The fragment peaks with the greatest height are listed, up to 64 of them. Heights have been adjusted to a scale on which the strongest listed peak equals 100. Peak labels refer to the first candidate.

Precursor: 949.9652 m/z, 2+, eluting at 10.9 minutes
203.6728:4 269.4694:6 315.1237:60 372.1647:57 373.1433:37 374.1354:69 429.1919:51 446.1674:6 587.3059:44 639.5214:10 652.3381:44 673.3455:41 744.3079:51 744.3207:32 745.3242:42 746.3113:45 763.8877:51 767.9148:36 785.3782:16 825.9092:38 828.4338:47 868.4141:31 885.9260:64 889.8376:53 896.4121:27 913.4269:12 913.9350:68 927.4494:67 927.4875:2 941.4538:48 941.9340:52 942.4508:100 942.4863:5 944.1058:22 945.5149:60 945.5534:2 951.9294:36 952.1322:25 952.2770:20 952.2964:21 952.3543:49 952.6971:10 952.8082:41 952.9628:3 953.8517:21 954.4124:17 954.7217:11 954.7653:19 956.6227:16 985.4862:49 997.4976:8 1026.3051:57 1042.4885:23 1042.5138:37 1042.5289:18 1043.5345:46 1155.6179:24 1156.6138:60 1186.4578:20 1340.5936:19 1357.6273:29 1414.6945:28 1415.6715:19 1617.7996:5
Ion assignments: 785.3782 y7, 1042.5289 y9, 1155.6179 y10, 763.8877 y13^2+, 373.1433 b2, 744.3207 b5, 985.4862 b7, 896.4121 y8-H2O, 941.4538 precursor-NH3^2+
Best match: [Carbamidomethyl]-WEIEELKENQVPGDR (35%)

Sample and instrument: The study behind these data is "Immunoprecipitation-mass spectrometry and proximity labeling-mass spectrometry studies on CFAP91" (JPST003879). The sample under study is from Mus musculus. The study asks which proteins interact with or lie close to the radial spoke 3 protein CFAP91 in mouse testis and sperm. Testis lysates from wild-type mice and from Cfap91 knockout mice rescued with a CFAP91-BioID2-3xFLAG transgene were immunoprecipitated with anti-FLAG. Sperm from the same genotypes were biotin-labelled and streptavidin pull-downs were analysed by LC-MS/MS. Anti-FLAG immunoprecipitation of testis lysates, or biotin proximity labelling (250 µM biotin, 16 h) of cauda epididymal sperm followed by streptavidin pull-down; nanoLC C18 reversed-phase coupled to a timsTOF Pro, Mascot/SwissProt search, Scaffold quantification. Conditions of this sample: method: nanoLC-MS/MS, timsTOF Pro. Digestion was done with trypsin.